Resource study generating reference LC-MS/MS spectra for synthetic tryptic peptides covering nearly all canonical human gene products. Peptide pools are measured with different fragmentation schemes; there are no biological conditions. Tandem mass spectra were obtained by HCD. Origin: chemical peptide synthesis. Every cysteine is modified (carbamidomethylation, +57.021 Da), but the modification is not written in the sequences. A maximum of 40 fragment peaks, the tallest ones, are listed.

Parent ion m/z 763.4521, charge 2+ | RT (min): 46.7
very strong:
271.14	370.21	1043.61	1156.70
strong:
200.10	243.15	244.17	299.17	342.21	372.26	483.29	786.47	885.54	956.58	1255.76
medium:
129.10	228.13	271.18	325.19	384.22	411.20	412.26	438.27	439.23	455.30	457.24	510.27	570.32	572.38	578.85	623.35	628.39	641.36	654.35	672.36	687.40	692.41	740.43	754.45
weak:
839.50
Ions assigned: 244.17 -> y2, 372.26 -> y3, 572.38 -> y5, 687.40 -> y6, 786.47 -> y7, 885.54 -> y8, 956.58 -> y9, 1043.61 -> y10, 1156.70 -> y11, 578.85 -> y11^2+, 1255.76 -> y12, 628.39 -> y12^2+, 692.41 -> y14^2+, 200.10 -> b3, 271.14 -> b4, 370.21 -> b5, 483.29 -> b6, 570.32 -> b7, 641.36 -> b8, 740.43 -> b9, 839.50 -> b10, 129.10 -> y1-18, 623.35 -> b8-18, 243.15 -> a4, 342.21 -> a5, 455.30 -> a6, 754.45 -> precursor-18^2+, 228.13 -> int GAV, 299.17 -> int AGAV
Ranking: {"AAGAVISAVVDSIKPK": "99%"}
Mods: none
Precursor error: +1.4 ppm
Intensity explained: 91%
Bond coverage: 12 of 15
Measured neutral mass: 1524.890 Da